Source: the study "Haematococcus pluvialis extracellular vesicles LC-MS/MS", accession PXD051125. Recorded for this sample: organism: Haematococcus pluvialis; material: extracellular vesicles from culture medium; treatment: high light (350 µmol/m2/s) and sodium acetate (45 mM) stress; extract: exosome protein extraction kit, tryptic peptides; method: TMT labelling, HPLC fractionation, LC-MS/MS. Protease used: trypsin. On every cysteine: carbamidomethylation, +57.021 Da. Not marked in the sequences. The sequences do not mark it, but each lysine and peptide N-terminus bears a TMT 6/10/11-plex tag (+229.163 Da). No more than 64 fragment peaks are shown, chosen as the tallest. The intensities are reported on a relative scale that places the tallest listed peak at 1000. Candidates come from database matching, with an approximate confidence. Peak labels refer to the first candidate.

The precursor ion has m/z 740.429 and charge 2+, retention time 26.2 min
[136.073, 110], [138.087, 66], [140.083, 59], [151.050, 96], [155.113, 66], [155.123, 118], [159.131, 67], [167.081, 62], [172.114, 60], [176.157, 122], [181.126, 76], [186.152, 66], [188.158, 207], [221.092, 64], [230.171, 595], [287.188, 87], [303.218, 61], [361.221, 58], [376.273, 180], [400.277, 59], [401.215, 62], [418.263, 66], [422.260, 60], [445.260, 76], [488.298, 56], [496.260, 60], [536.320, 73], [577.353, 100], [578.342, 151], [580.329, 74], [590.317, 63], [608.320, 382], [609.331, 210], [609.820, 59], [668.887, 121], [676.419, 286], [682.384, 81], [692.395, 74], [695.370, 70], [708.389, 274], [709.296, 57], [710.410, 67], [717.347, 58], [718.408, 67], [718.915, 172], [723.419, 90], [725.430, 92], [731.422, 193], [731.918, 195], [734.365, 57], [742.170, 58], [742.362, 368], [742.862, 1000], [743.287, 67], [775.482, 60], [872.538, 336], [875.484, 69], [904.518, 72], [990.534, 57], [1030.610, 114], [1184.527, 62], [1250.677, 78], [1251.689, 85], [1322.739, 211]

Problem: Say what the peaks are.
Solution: 136.07 imm Y, 230.17 cleaved tag, 287.19 b1, 376.27 y1, 422.26 a2, 577.35 y3, 580.33 a4, 590.32 b4-H2O, 608.32 b4, 676.42 y4, 731.42 prec-H2O²⁺, 731.92 prec-NH3²⁺, 775.48 y5, 872.54 y6, 990.53 b8, 1030.61 y8

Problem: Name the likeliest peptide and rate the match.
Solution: GYGTPVVSNK (99%)

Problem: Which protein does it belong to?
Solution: RRM domain-containing protein (HaLaN_06360, A0A699YVU0, Haematococcus lacustris), residues 209 to 218; it is shared, with other genes numbering 1.

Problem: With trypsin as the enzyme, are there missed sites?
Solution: None present.

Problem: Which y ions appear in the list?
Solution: y1, y3, y4, y5, y6 and y8.

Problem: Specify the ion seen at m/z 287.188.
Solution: Identity of m/z 287.188: b1 - the first residue (G), charge 1+.